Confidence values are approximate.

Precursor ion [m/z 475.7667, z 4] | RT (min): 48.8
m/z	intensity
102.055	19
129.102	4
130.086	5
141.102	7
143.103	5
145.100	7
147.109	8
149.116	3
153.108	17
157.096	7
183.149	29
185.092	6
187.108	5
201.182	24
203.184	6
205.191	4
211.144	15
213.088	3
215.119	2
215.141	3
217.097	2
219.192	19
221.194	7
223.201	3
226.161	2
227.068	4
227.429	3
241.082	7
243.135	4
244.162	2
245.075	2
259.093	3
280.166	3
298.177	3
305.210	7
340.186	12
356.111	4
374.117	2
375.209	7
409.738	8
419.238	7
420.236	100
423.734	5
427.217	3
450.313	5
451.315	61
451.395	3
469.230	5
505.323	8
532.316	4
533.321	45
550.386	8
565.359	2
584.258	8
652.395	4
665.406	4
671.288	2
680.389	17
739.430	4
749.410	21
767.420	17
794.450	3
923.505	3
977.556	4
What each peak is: [(451.315, "y1 +K(itraq8)"), (226.161, "y1++"), (550.386, "y2 +V"), (665.406, "y3 +D"), (794.450, "y4 +E"), (923.505, "y5 +E"), (420.236, "b1 +(itraq8)-D"), (533.321, "b2 +I"), (680.389, "b3 +F"), (767.420, "b4 +S"), (977.556, "b6 +PL"), (749.410, "b4-H2O"), (505.323, "a2"), (652.395, "a3"), (739.430, "a4"), (157.096, "int(SP-CO)"), (183.149, "int(PL-CO)"), (185.092, "int(SP)"), (211.144, "int(PL)"), (241.082, "int(EE-H2O)"), (243.135, "int(LE)"), (245.075, "int(ED)"), (259.093, "int(EE)"), (280.166, "int(SPL-H2O)"), (298.177, "int(SPL)"), (340.186, "int(PLE)"), (374.117, "int(EED)"), (427.217, "int(SPLE)"), (469.230, "int(PLEE)"), (102.055, "immonium E"), (305.210, "tag ion")]
Potential peptides:
- (itraq8)-DIFSPLEEDVK(itraq8) (firm)
Modifications: an iTRAQ 8-plex tag on the N-terminus and an iTRAQ 8-plex tag on K11; Elemental formula: C72[13C]14H138N18[15N]2O27; Precursor error: -3.9 ppm; Matched intensity: 68%; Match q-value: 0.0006; Neutral mass: 1899.038 Da; Order not fixed by the main ion series: P5-L6

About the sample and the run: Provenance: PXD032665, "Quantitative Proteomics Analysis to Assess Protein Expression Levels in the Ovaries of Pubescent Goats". The sample analysed here came from Capra hircus. Sample conditions: strain: Anhui white goat; material: ovary; itraq mix: prepubertal and pubertal ovaries. The proteins underwent trypsin digestion. These spectra were measured on Q Exactive HF.